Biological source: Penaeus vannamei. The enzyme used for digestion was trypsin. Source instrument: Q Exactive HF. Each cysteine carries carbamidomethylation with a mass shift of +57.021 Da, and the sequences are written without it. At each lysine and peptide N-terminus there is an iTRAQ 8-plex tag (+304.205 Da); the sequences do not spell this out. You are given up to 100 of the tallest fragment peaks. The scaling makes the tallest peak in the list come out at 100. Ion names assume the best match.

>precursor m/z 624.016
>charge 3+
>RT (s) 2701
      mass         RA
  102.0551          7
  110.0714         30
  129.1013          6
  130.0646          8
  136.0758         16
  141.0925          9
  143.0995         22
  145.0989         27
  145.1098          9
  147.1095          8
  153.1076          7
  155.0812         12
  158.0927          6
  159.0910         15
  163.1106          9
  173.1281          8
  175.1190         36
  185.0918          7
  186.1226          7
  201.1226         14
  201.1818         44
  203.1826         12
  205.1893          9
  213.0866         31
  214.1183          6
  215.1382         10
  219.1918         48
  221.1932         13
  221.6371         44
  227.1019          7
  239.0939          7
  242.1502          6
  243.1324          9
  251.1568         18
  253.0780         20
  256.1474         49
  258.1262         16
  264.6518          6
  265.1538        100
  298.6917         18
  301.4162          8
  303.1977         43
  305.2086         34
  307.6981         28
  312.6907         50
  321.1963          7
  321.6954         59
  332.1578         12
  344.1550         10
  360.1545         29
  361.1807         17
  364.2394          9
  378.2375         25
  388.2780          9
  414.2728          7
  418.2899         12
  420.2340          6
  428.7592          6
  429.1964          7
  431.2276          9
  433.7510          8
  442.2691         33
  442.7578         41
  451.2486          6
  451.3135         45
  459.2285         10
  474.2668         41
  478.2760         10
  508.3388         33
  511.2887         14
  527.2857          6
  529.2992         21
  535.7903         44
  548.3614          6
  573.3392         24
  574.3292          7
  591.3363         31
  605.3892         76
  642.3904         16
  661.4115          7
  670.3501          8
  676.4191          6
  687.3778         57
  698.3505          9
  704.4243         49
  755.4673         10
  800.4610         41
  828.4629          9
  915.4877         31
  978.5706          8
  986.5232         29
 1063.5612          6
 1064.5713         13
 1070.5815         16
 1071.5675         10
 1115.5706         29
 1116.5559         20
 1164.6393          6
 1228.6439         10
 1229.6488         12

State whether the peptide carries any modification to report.
No reportable modification.

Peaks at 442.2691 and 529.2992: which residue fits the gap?
The interval measures 87.0301 and matches serine (S), residue mass 87.0320.

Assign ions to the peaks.
| m/z | ion |
|---|---|
| 175.12 | y1 |
| 361.18 | y3 |
| 474.27 | y4 |
| 573.34 | y5 |
| 687.38 | y6 |
| 800.46 | y7 |
| 915.49 | y8 |
| 986.52 | y9 |
| 1115.57 | y10 |
| 1228.64 | y11 |
| 442.27 | b1 |
| 221.64 | b1++ |
| 529.30 | b2 |
| 265.15 | b2++ |
| 642.39 | b3 |
| 321.70 | b3++ |
| 755.47 | b4 |
| 378.24 | b4++ |
| 442.76 | b5++ |
| 478.28 | b6++ |
| 1070.58 | b7 |
| 535.79 | b7++ |
| 158.09 | y1-NH3 |
| 344.16 | y3-NH3 |
| 670.35 | y6-NH3 |
| 511.29 | b2-H2O |
| 256.15 | b2-H2O++ |
| 312.69 | b3-H2O++ |
| 433.75 | b5-H2O++ |
| 414.27 | a1 |
| 173.13 | internal SL-CO |
| 186.12 | internal NV-CO |
| 201.12 | internal SL |
| 214.12 | internal NV |
| 215.14 | internal LE-CO |
| 243.13 | internal LE |
| 429.20 | internal LEAD |
| 102.06 | E immonium |
| 110.07 | H immonium |
| 305.21 | cleaved tag |
| 1229.65 | y11 isotope |

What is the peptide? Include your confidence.
HSLLEADINVLGER
Match probability: 0.99

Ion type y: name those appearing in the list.
y1, y3, y4, y5, y6, y7, y8, y9, y10 and y11.

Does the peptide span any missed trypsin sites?
None.

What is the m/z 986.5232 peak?
The annotation at m/z 986.5232 is y9, which stands for the last 9 residues (ADINVLGER), charge 1+.

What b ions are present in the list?
b1, b2, b3, b4, b5, b6 and b7.